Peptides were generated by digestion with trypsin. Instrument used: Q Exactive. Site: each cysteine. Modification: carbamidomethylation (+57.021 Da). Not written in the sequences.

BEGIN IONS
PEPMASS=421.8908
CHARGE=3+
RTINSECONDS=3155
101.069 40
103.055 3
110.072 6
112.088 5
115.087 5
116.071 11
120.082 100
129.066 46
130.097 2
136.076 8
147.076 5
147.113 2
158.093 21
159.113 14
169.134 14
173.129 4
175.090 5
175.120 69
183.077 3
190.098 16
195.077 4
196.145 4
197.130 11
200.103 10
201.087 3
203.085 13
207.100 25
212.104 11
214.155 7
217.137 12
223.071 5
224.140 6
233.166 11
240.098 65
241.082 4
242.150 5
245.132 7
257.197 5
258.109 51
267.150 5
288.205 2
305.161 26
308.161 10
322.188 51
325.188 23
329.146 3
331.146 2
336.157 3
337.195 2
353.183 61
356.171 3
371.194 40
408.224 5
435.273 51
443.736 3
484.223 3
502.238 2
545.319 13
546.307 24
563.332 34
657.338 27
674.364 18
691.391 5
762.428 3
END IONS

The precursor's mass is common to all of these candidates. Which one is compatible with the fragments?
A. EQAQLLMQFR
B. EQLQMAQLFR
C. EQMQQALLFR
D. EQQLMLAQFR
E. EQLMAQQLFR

(E)

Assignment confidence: 99%
Identified fragments: 112.088: imm. R-NH3; 120.082: imm. F; 158.093: y1-NH3; 175.090: MA-CO internal; 175.120: y1; 200.103: AQ internal; 203.085: MA internal; 214.155: QL-CO internal; 217.137: LM-CO internal; 240.098: b2-H2O; 241.082: b2-NH3; 242.150: QL internal; 245.132: LM internal; 258.109: b2; 305.161: y2-NH3; 322.188: y2; 331.146: MAQ internal; 353.183: b3-H2O; 371.194: b3; 435.273: y3; 484.223: b4-H2O; 502.238: b4; 545.319: y4-H2O; 546.307: y4-NH3; 563.332: y4; 674.364: y5-NH3; 691.391: y5; 762.428: y6